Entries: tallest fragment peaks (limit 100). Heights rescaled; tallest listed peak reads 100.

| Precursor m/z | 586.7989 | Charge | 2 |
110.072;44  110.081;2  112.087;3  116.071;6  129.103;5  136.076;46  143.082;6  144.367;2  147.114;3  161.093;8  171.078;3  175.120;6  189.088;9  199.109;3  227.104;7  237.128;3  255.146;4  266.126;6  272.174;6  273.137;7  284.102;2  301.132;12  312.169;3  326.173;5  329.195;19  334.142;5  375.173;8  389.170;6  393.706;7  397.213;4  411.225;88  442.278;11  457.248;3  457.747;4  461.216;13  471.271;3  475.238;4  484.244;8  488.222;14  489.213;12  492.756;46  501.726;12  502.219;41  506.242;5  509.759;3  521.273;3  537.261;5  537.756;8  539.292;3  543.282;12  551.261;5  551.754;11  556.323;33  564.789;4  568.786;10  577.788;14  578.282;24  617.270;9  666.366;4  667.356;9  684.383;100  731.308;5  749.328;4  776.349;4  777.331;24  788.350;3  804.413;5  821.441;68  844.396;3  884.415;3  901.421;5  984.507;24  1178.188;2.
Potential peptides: {"STYHQNLGPR": "99%"}
Modified residues: none
Molecular formula: C50H77N17O16
Calculated mass: 1171.5734 Da
Precursor error: +8.4 ppm
Explained intensity: 73%
Cleavages seen: 9 of 9
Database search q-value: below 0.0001
Protein match: Uncharacterized protein (DEACI_1577, A0A8S0WN10)
Protein positions: 213-222
Species: Acididesulfobacillus acetoxydans
Peak labels:
mz,ion
175.120,y1
272.174,y2
329.195,y3
442.278,y4
556.323,y5
684.383,y6
821.441,y7
411.225,y7²⁺
984.507,y8
492.756,y8²⁺
543.282,y9²⁺
189.088,b2
489.213,b4
617.270,b5
731.308,b6
844.396,b7
901.421,b8
255.146,y2-NH3
312.169,y3-NH3
539.292,y5-NH3
667.356,y6-NH3
804.413,y7-NH3
484.244,y8-NH3²⁺
171.078,b2-H2O
334.142,b3-H2O
161.093,a2
461.216,a4
577.788,p-H2O²⁺
578.282,p-NH3²⁺
266.126,HQ internal
273.137,YH-CO internal
301.132,YH internal
110.072,immonium H
112.087,immonium R-NH3
136.076,immonium Y

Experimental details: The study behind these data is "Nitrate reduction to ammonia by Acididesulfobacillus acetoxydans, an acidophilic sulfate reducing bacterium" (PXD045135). Organism(s): Acididesulfobacillus acetoxydans. The proteins were cleaved with trypsin. Instrument = Orbitrap Exploris 480; fragmentation = HCD.